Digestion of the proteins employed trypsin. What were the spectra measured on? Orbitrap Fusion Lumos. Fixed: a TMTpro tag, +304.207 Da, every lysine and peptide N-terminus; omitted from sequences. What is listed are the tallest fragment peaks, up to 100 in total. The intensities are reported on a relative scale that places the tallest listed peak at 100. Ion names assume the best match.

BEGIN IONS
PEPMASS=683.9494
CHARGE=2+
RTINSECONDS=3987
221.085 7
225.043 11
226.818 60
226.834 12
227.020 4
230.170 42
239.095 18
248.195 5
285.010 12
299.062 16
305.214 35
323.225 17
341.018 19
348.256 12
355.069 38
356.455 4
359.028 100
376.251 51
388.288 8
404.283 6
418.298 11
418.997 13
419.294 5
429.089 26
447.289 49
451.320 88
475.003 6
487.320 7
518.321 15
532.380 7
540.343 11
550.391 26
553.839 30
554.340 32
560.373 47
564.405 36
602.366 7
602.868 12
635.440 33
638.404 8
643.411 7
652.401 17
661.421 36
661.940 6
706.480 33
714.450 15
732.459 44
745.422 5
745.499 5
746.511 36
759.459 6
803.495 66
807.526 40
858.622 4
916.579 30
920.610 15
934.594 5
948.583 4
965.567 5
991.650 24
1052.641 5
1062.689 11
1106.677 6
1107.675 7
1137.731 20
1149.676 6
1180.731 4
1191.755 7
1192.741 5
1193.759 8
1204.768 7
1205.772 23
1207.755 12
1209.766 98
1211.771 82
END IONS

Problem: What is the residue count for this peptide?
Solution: Residues: 8.

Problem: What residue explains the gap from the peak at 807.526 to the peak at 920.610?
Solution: The gap amounts to 113.084; the matching residue is leucine or isoleucine (L/I) at residue mass 113.084.

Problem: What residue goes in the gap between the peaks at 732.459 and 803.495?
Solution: A difference of 71.036 is observed; it matches alanine (A), residue mass 71.037.

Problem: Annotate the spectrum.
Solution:
mz,ion
451.320,y1+
564.405,y2+
635.440,y3+
706.480,y4+
807.526,y5+
920.610,y6+
991.650,y7+
376.251,b1+
447.289,b2+
560.373,b3+
661.421,b4+
732.459,b5+
803.495,b6+
916.579,b7+
487.320,y7-H2O++
643.411,b4-H2O+
714.450,b5-H2O+
348.256,a1+
419.294,a2+
532.380,a3+
305.214,intact tag

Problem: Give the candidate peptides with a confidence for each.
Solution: AALTAALK
Certainty: almost certain, 99%

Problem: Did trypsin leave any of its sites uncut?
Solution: Missed cleavages: none.

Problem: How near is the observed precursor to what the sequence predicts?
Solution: The error is +0.1 ppm, given a calculated m/z of 683.9493.

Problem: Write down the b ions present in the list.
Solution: b1, b2, b3, b4, b5, b6 and b7.